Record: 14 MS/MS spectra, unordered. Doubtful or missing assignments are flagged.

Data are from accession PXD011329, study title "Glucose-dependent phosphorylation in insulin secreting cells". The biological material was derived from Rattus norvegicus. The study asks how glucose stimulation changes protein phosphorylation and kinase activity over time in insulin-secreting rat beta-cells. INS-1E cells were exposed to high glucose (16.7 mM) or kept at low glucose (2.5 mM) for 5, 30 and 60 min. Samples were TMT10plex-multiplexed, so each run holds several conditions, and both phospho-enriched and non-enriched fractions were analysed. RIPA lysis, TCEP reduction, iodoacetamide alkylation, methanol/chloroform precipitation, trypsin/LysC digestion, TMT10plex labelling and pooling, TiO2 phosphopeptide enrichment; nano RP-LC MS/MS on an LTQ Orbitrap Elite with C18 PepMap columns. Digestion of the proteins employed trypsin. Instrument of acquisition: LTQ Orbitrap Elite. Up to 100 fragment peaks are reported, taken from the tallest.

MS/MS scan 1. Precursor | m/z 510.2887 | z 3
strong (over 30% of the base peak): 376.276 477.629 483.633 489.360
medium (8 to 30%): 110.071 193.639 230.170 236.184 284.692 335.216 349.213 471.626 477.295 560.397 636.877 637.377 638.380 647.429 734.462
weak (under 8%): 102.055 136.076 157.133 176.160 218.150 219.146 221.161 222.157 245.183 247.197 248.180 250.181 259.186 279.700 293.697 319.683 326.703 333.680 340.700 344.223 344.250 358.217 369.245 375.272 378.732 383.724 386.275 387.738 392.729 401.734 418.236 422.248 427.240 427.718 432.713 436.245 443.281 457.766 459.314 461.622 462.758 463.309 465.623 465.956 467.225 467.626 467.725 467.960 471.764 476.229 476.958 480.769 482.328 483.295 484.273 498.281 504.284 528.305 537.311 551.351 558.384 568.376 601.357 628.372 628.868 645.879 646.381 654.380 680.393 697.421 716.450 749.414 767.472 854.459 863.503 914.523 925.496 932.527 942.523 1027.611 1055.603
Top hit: [TMT6plex]-RLS[Phospho]ESSALK[TMT6plex]
Est. probability: 99%
Elemental formula: C57[13C]8H116N15[15N]2O22P; Explained intensity: 53%
Explained peaks: immonium E at 102.055, b1²⁺ at 193.639, cleaved tag at 230.170, y2²⁺ at 245.183, b2²⁺ at 250.181, b3-H3PO4²⁺ at 284.692, b3²⁺ at 333.680, b4-H3PO4²⁺ at 349.213, y1 at 376.276, b1 at 386.275, b5-H3PO4²⁺ at 392.729, b5-H2O²⁺ at 432.713, b6-H3PO4²⁺ at 436.245, b7-H3PO4²⁺ at 471.764, b6-H2O²⁺ at 476.229, prec-H3PO4³⁺ at 477.629, b2-NH3 at 482.328, y2 at 489.360, prec-H2O³⁺ at 504.284, b8-H3PO4²⁺ at 528.305, y3 at 560.397, b3-H3PO4 at 568.376, y4 at 647.429, b4-H3PO4 at 697.421, y5-H2O at 716.450, y5 at 734.462, y6 at 863.503, y7-H3PO4 at 932.527, b7-H3PO4 at 942.523, b8-H3PO4 at 1055.603

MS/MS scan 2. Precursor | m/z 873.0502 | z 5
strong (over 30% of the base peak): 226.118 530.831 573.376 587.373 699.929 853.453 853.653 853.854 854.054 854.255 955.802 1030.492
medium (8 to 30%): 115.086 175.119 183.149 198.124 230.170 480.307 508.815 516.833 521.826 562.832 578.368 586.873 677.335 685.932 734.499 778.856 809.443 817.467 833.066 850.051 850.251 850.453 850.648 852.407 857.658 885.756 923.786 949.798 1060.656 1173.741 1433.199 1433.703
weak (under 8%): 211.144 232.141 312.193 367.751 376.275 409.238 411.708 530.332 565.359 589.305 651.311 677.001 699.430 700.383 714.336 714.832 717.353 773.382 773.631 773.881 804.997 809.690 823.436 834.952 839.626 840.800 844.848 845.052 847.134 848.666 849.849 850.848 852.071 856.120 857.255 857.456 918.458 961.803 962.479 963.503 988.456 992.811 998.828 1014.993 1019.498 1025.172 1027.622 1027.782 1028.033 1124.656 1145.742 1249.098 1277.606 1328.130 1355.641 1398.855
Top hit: [TMT6plex]-FK[TMT6plex]PQTIPQPLTGPGQADK[TMT6plex]DEGS[Phospho]RDPSQEAGTQGR
Est. probability: 90%
Elemental formula: C175[13C]12H302N50[15N]3O64P; Explained intensity: 56%
Explained peaks: y1 at 175.119, cleaved tag at 230.170, y2 at 232.141, int. TIP at 312.193, b2²⁺ at 367.751, b4²⁺ at 480.307, b5-H2O²⁺ at 521.826, b5²⁺ at 530.831, b6-H2O²⁺ at 578.368, b6²⁺ at 587.373, y6 at 589.305, y12²⁺ at 651.311, b8²⁺ at 699.929, y14-H3PO4²⁺ at 714.336, y14-H3PO4²⁺ iso1 at 714.832, b2 at 734.499, y15-H3PO4²⁺ at 778.856, b10²⁺ at 804.997, prec-H3PO4⁵⁺ at 853.453, prec-H3PO4⁵⁺ iso1 at 853.653, prec-H3PO4⁵⁺ iso2 at 853.854, prec-H3PO4⁵⁺ iso3 at 854.054, y26³⁺ at 988.456, y17-H3PO4²⁺ at 1014.993, y10 at 1030.492, b5 at 1060.656, a6 at 1145.742, b6 at 1173.741, y22-H3PO4²⁺ at 1249.098, y23-H3PO4²⁺ at 1277.606, y24-H3PO4²⁺ at 1328.130, b8 at 1398.855, y26-H3PO4²⁺ at 1433.199, y26-H3PO4²⁺ iso1 at 1433.703

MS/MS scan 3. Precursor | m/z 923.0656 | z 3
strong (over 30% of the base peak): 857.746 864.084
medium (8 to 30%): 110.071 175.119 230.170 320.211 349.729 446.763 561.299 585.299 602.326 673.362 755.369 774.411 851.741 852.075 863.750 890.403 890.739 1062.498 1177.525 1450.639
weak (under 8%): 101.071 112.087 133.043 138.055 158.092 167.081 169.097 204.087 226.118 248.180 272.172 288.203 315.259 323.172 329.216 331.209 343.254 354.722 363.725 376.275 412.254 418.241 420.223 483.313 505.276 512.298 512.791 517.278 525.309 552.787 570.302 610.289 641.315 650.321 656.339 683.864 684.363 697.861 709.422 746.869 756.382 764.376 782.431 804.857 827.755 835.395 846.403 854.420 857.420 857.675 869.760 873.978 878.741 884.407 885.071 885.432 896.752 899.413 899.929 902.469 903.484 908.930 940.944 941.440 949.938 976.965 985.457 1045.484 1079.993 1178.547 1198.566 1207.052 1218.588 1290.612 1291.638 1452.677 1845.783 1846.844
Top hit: [TMT6plex]-LAS[Phospho]RSPS[Phospho]NDC[Carbamidomethyl]LDC[Carbamidomethyl]QTAPSSGVR
Est. probability: 50%
Not ruled out: [TMT6plex]-LASRS[Phospho]PS[Phospho]NDC[Carbamidomethyl]LDC[Carbamidomethyl]QTAPSSGVR (confidence 45%)
Localization is not certain.
Explained peaks, assuming the first: immonium Q at 101.071, immonium R-NH3 at 112.087, immonium C(cam) at 133.043, y1-NH3 at 158.092, y1 at 175.119, cleaved tag at 230.170, a1 at 315.259, b4-H3PO4²⁺ at 320.211, y3 at 331.209, b1 at 343.254, b5-H3PO4²⁺ at 363.725, b6-H3PO4²⁺ at 412.254, y4 at 418.241, b3-H3PO4 at 483.313, y5 at 505.276, y6-NH3 at 585.299, y6 at 602.326, b9-H3PO4²⁺ at 610.289, y7-NH3 at 656.339, y7 at 673.362, y8 at 774.411, prec-H3PO4³⁺ at 890.403, prec-H3PO4³⁺ iso1 at 890.739, y9 at 902.469, y10 at 1062.498, y11 at 1177.525, y12 at 1290.612, y13 at 1450.639, y17-H3PO4 at 1845.783

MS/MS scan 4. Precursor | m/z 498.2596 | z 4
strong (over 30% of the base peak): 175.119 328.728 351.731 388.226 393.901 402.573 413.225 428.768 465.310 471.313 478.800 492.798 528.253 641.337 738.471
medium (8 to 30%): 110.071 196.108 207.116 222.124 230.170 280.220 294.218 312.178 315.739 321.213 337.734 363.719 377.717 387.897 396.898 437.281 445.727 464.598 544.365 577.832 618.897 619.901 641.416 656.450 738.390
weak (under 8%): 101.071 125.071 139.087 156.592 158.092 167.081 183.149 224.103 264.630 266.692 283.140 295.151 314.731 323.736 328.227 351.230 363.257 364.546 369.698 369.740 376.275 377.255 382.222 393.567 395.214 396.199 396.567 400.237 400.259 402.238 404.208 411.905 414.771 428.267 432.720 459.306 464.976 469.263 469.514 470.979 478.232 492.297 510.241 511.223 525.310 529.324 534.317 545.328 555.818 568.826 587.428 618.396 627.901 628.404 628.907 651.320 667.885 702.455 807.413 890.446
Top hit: [TMT6plex]-K[TMT6plex]DPGQTS[Phospho]PLDTHR
Est. probability: 90%
Not ruled out: [TMT6plex]-K[TMT6plex]DPGQT[Phospho]SPLDTHR (confidence 5%)
Localization is not certain.
Elemental formula: C76[13C]8H139N22[15N]2O29P; Explained intensity: 40%
Explained peaks, assuming the first: immonium Q at 101.071, immonium H at 110.071, y2²⁺ at 156.592, y1-NH3 at 158.092, y1 at 175.119, y3²⁺ at 207.116, cleaved tag at 230.170, y4²⁺ at 264.630, int. PGQ at 283.140, b1²⁺ at 294.218, y2-NH3 at 295.151, y2 at 312.178, b2²⁺ at 351.731, y6²⁺ at 369.698, y3-H2O at 395.214, y3-NH3 at 396.199, b3²⁺ at 400.259, y7-H3PO4²⁺ at 404.208, y3 at 413.225, b4²⁺ at 428.768, b5²⁺ at 492.798, y4-H2O at 510.241, y4-NH3 at 511.223, y4 at 528.253, b6-H2O²⁺ at 534.317, b7-H3PO4²⁺ at 577.832, b1 at 587.428, y5 at 641.337, b2 at 702.455, y6 at 738.390, y7-H3PO4 at 807.413

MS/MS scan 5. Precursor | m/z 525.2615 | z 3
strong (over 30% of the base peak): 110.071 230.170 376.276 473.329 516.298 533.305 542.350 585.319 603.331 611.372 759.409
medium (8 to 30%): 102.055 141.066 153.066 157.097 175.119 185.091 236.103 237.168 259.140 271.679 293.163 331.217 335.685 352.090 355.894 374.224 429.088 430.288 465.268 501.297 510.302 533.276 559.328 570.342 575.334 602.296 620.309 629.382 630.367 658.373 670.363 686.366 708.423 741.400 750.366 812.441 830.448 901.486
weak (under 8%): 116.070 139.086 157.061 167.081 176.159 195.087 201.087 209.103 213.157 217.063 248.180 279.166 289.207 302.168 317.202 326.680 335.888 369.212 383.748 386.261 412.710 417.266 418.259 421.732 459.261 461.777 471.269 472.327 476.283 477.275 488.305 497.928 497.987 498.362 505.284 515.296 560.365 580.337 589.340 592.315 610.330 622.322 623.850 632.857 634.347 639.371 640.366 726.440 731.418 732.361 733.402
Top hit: [TMT6plex]-SGAASM[Oxidation]PSS[Phospho]PK[TMT6plex]
Est. probability: 90%
Not ruled out: [TMT6plex]-SGAASM[Oxidation]PS[Phospho]SPK[TMT6plex] (confidence 5%)
Localization is not certain.
Elemental formula: C57[13C]8H111N14[15N]2O24PS; Explained intensity: 40%
Explained peaks, assuming the first: cleaved tag at 230.170, y2²⁺ at 237.168, y3-H3PO4²⁺ at 271.679, a1 at 289.207, b1 at 317.202, int. PSS[Phospho] at 352.090, b2 at 374.224, y1 at 376.276, y5²⁺ at 412.710, a3 at 417.266, y2 at 473.329, a4 at 488.305, b4 at 516.298, y3-H3PO4 at 542.350, a5 at 575.334, b5-H2O at 585.319, b5 at 603.331, y3-H2O at 622.322, y4-H3PO4 at 629.382, b6-CH4SO at 686.366, y5-H3PO4 at 726.440, b6-H2O at 732.361, b6 at 750.366

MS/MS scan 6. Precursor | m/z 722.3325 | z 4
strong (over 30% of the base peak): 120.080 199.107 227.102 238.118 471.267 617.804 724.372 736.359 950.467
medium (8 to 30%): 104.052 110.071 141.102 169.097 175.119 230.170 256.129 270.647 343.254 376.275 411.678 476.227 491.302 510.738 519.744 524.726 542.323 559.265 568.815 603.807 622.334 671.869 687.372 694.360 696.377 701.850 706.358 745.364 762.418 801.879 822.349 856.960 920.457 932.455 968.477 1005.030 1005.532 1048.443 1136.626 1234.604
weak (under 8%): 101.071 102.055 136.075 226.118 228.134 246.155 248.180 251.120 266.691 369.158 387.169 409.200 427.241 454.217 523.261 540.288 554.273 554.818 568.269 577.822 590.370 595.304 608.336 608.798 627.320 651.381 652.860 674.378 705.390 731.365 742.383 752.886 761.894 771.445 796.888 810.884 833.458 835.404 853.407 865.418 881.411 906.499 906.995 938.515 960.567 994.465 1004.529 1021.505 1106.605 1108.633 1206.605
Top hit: [TMT6plex]-SRS[Phospho]PVDSPVPASMFAPEPSS[Phospho]PGAAR
Est. probability: 85%
Not ruled out: [TMT6plex]-S[Phospho]RSPVDSPVPASMFAPEPSS[Phospho]PGAAR (confidence 10%)
Localization is not certain.
Elemental formula: C115[13C]4H191N32[15N]O44P2S; Explained intensity: 70%
Explained peaks, assuming the first: immonium E at 102.055, immonium M at 104.052, immonium F at 120.080, int. PA-CO at 141.102, int. PA at 169.097, y1 at 175.119, int. PE-CO at 199.107, int. PGA at 226.118, int. PE at 227.102, cleaved tag at 230.170, int. PAS-H2O at 238.118, y2 at 246.155, int. PAS at 256.129, y6-H3PO4²⁺ at 270.647, int. PASM at 387.169, y8²⁺ at 411.678, b6-H3PO4²⁺ at 427.241, y5 at 471.267, b6²⁺ at 476.227, b7-H2O²⁺ at 510.738, b7²⁺ at 519.744, y10²⁺ at 524.726, y6-H3PO4 at 540.288, b3-H3PO4 at 542.323, b8-H2O²⁺ at 559.265, b8²⁺ at 568.269, b9-H3PO4²⁺ at 568.815, int. PVDSPV at 595.304, b9-H2O²⁺ at 608.798, b9²⁺ at 617.804, y7-H3PO4 at 627.320, b11-H3PO4²⁺ at 652.860, b12-H3PO4²⁺ at 696.377, b11²⁺ at 701.850, y8-H3PO4 at 724.372, b12-H2O²⁺ at 736.359, b12²⁺ at 745.364, b13-H3PO4²⁺ at 761.894, b13-H2O²⁺ at 801.879, b13²⁺ at 810.884, y8 at 822.349, y9-H3PO4 at 853.407, y10-H3PO4 at 950.467, y11-H3PO4 at 1021.505, y10 at 1048.443, b9-H3PO4 at 1136.626, a9 at 1206.605, b9 at 1234.604

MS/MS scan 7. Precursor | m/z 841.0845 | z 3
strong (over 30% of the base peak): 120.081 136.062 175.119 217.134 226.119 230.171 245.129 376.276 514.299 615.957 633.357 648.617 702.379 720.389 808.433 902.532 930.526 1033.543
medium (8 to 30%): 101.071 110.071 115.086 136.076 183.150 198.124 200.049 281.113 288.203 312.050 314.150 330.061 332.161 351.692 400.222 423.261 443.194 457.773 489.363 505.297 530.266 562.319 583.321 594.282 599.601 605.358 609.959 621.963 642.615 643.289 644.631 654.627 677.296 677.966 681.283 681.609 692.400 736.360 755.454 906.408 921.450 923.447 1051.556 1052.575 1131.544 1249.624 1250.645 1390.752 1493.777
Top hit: [TMT6plex]-AGFGASPLPFSEPQPQS[Phospho]PELR
Est. probability: 99%
Elemental formula: C108[13C]4H171N27[15N]O36P; Explained intensity: 56%
Explained peaks: immonium Q at 101.071, immonium F at 120.081, y1 at 175.119, int. PQ-CO at 198.124, int. PF-CO at 217.134, int. PQ at 226.119, cleaved tag at 230.171, int. PF at 245.129, y2 at 288.203, int. PFS-H2O at 314.150, int. PFS at 332.161, y3-NH3 at 400.222, b3 at 505.297, y4 at 514.299, b4 at 562.319, y5-H3PO4 at 583.321, a5 at 605.358, b5 at 633.357, b6-H2O at 702.379, b6 at 720.389, a8 at 902.532, y7 at 906.408, b8 at 930.526, y9-H3PO4 at 1033.543, y11-H3PO4 at 1249.624

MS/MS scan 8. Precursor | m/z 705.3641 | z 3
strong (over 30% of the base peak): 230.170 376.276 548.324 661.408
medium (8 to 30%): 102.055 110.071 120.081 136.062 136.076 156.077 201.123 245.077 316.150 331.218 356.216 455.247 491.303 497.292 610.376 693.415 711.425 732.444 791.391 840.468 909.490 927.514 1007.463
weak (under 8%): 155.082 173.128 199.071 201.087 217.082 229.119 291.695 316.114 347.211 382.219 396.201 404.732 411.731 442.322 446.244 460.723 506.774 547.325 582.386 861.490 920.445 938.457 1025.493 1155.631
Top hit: [TMT6plex]-TPS[Phospho]LTESLDEALGDK[TMT6plex]
Est. probability: 98%
Elemental formula: C82[13C]8H151N18[15N]2O35P; Explained intensity: 65%
Explained peaks: immonium E at 102.055, int. SL-CO at 173.128, int. ES-H2O at 199.071, int. EA at 201.087, int. SL at 201.123, int. ES at 217.082, int. LD at 229.119, cleaved tag at 230.170, int. DE at 245.077, int. DEA at 316.114, int. SLD at 316.150, b1 at 331.218, y1 at 376.276, y2 at 491.303, b3-H3PO4 at 497.292, y3 at 548.324, b4-H3PO4 at 610.376, y4 at 661.408, b5-H3PO4 at 711.425, y5 at 732.444, b5-H2O at 791.391, b6-H3PO4 at 840.468, y6 at 861.490, b7-H2O at 1007.463

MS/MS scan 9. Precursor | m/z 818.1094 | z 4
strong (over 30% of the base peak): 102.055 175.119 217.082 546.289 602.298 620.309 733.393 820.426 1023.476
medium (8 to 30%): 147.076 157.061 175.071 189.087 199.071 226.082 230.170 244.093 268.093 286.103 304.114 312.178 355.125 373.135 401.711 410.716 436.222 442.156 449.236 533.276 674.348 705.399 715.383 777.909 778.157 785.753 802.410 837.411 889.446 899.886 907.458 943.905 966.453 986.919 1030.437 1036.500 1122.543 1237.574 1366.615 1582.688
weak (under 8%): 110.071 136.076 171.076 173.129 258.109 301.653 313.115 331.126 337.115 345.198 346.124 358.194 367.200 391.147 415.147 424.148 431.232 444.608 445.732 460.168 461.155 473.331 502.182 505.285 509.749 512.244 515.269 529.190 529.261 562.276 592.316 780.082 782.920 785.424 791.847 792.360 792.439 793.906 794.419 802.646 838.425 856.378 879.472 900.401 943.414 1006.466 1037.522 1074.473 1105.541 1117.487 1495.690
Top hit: [TMT6plex]-DSTSLSSESSSSSSESEEDVGEYQPHHR
Est. probability: 99%
Elemental formula: C128[13C]4H202N37[15N]O59; Explained intensity: 74%
Explained peaks: immonium E at 102.055, immonium H at 110.071, immonium Y at 136.076, int. SS-CO at 147.076, int. SS-H2O at 157.061, int. ST-H2O at 171.076, int. SS at 175.071, y1 at 175.119, int. ST at 189.087, int. SE-H2O at 199.071, int. SE at 217.082, cleaved tag at 230.170, int. SSE-H2O at 286.103, int. SSE at 304.114, y2 at 312.178, b1 at 345.198, int. ESE at 346.124, int. SSES at 391.147, y3 at 449.236, int. SEED at 461.155, a3 at 505.285, y8²⁺ at 512.244, b3-H2O at 515.269, y4-NH3 at 529.261, b3 at 533.276, y4 at 546.289, a4 at 592.316, b4-H2O at 602.298, b4 at 620.309, y5 at 674.348, a5 at 705.399, b5-H2O at 715.383, b5 at 733.393, y13²⁺ at 791.847, b6-H2O at 802.410, b6 at 820.426, y6 at 837.411, b7-H2O at 889.446, y15²⁺ at 899.886, b7 at 907.458, y7 at 966.453, y17²⁺ at 986.919, y8 at 1023.476, y18²⁺ at 1030.437, b8 at 1036.500, y9 at 1122.543, y10 at 1237.574, y11 at 1366.615, y13 at 1582.688

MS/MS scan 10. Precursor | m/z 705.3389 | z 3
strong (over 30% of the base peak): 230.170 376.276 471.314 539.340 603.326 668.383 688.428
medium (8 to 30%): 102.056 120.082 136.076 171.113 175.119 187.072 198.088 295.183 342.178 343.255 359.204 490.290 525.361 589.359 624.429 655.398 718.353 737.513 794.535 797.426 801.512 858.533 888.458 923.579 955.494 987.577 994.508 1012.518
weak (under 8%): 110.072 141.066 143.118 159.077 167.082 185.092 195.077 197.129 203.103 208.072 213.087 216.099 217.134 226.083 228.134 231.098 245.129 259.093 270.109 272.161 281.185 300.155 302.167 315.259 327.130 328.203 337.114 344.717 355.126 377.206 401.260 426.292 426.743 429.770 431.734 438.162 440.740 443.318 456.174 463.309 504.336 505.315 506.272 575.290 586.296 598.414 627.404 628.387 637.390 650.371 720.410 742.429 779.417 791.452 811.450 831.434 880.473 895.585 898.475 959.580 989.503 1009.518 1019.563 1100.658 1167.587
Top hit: [TMT6plex]-LQPSSS[Phospho]SETGLDPFPSR
Est. probability: 60%
Not ruled out: [TMT6plex]-LQPSSSS[Phospho]ETGLDPFPSR (confidence 30%); [TMT6plex]-LQPSS[Phospho]SSETGLDPFPSR (confidence 5%)
Localization is not certain.
Explained peaks, assuming the first: immonium E at 102.056, immonium F at 120.082, y1 at 175.119, cleaved tag at 230.170, int. TGL at 272.161, y5²⁺ at 302.167, a1 at 315.259, y3-NH3 at 342.178, b1 at 343.255, y3 at 359.204, a2 at 443.318, b2 at 471.314, y4 at 506.272, y5-NH3 at 586.296, y5 at 603.326, a4 at 627.404, b4-H2O at 637.390, b4 at 655.398, y6 at 718.353, b5 at 742.429, b6-H3PO4 at 811.450, y7 at 831.434, y8 at 888.458, y9 at 989.503

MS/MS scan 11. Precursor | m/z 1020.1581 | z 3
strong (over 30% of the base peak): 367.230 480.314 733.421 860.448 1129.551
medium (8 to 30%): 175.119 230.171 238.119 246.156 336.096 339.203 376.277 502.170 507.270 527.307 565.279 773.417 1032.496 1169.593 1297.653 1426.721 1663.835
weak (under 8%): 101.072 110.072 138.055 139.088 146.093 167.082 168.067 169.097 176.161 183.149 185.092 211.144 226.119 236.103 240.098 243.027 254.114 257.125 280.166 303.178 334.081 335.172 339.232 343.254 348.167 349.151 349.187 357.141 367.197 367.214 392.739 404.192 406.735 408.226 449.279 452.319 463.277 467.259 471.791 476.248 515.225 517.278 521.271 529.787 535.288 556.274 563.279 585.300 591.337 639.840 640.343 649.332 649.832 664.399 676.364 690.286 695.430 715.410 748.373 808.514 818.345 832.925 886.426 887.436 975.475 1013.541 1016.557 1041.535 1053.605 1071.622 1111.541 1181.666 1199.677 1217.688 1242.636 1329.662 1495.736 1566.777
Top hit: [TMT6plex]-HIPSS[Phospho]PLQQPAS[Phospho]PSLPGDSPLSTEAR
Est. probability: 98%
Elemental formula: C123[13C]4H207N34[15N]O48P2; Explained intensity: 73%
Explained peaks: immonium Q at 101.072, immonium H at 110.072, int. PS-H2O at 167.082, int. PA at 169.097, y1 at 175.119, int. IP-CO at 183.149, int. PS at 185.092, int. IP at 211.144, int. QP at 226.119, cleaved tag at 230.171, y2 at 246.156, int. QQ at 257.125, int. PAS[Phospho] at 336.096, int. PLQ at 339.203, a1 at 339.232, int. PGDS at 357.141, b5-H3PO4²⁺ at 367.214, b1 at 367.230, a2 at 452.319, int. PLQQ at 467.259, y4 at 476.248, b2 at 480.314, b7²⁺ at 521.271, y11-H2O²⁺ at 556.274, y5 at 563.279, y11²⁺ at 565.279, b8²⁺ at 585.300, b9²⁺ at 649.332, b9²⁺ iso1 at 649.832, b4 at 664.399, y6 at 676.364, int. PSS[Phospho]PLQ at 690.286, b5-H3PO4 at 733.421, y15-H3PO4²⁺ at 748.373, y7 at 773.417, y8 at 860.448, y9 at 975.475, a7 at 1013.541, y10 at 1032.496, b7 at 1041.535, b8-H3PO4 at 1071.622, y11-H2O at 1111.541, y11 at 1129.551, b8 at 1169.593, b9-H3PO4 at 1199.677, y12 at 1242.636, b9 at 1297.653, y13 at 1329.662, y14 at 1426.721, y15-H3PO4 at 1495.736, y16-H3PO4 at 1566.777, y17-H3PO4 at 1663.835

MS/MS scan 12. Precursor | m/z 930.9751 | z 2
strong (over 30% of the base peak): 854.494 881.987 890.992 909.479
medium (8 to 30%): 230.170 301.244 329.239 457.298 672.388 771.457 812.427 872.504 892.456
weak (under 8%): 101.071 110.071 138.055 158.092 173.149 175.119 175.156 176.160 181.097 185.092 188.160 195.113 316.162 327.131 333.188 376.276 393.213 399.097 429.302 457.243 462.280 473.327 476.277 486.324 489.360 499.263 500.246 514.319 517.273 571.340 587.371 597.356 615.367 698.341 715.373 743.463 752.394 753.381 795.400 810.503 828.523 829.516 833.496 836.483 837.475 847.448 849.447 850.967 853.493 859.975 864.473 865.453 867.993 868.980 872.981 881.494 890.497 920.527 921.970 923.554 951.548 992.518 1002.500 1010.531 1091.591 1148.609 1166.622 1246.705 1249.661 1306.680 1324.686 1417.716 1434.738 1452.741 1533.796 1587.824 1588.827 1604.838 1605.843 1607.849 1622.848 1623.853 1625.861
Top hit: [TMT6plex]-VQGTGVT[Phospho]PPPTPSGTR
Est. probability: 99%
Elemental formula: C74[13C]4H131N21[15N]O28P; Explained intensity: 72%
Explained peaks: immonium Q at 101.071, y1-NH3 at 158.092, y1 at 175.119, int. PS at 185.092, int. PP at 195.113, cleaved tag at 230.170, a1 at 301.244, y3-NH3 at 316.162, b1 at 329.239, y3 at 333.188, int. PPPT at 393.213, a2 at 429.302, b2 at 457.298, a3 at 486.324, y5-H2O at 499.263, y5-NH3 at 500.246, b3 at 514.319, y5 at 517.273, a4 at 587.371, b4-H2O at 597.356, b4 at 615.367, b5 at 672.388, y7-NH3 at 698.341, y7 at 715.373, a6 at 743.463, b6 at 771.457, y8-NH3 at 795.400, y8 at 812.427, b7-H3PO4 at 854.494, prec-H3PO4²⁺ at 881.987, y9-NH3 at 892.456, y9 at 909.479, prec-H2O²⁺ at 921.970, b8-H3PO4 at 951.548, y10-H3PO4 at 992.518, y11-H3PO4 at 1091.591, y12-H3PO4 at 1148.609, b11-H3PO4 at 1246.705, y13-H3PO4 at 1249.661, y14-H3PO4 at 1306.680, y15-H3PO4 at 1434.738

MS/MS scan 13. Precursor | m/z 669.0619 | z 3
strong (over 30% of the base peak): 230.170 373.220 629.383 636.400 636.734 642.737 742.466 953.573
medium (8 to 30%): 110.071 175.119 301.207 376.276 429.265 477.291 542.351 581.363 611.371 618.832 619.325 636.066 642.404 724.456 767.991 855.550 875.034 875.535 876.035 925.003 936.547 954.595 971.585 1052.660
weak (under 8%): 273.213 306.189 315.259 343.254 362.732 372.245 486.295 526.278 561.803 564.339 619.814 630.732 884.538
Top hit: [TMT6plex]-AAGISLIVPGK[TMT6plex]S[Phospho]PTR
Est. probability: 99%
Elemental formula: C81[13C]8H156N21[15N]2O26P; Explained intensity: 65%
Explained peaks: y1 at 175.119, cleaved tag at 230.170, a1 at 273.213, b1 at 301.207, b2 at 372.245, y3 at 373.220, b3 at 429.265, y7-H3PO4²⁺ at 477.291, y7²⁺ at 526.278, b4 at 542.351, b5-H2O at 611.371, b5 at 629.383, prec-H3PO4³⁺ at 636.400, prec-H3PO4³⁺ iso1 at 636.734, b6-H2O at 724.456, b6 at 742.466, b12-H3PO4²⁺ at 767.991, b7 at 855.550, y7-H3PO4 at 953.573

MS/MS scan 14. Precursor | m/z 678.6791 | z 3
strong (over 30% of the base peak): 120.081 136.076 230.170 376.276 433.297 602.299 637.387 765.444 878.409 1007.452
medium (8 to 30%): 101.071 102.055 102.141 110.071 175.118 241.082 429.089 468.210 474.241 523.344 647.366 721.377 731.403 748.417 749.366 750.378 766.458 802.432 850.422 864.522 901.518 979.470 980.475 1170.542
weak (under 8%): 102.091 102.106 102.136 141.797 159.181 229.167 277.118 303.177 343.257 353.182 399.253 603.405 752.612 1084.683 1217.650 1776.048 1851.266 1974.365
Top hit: [TMT6plex]-DEQFEEYVQNFK[TMT6plex]
Est. probability: 99%
Elemental formula: C87[13C]8H138N18[15N]2O29; Explained intensity: 64%
Explained peaks: immonium Q at 101.071, immonium E at 102.055, immonium F at 120.081, immonium Y at 136.076, cleaved tag at 230.170, int. FE at 277.118, y1 at 376.276, b2 at 474.241, y2 at 523.344, b3 at 602.299, y3 at 637.387, a4 at 721.377, y4-NH3 at 748.417, b4 at 749.366, y4 at 765.444, y5 at 864.522, b5 at 878.409, b6 at 1007.452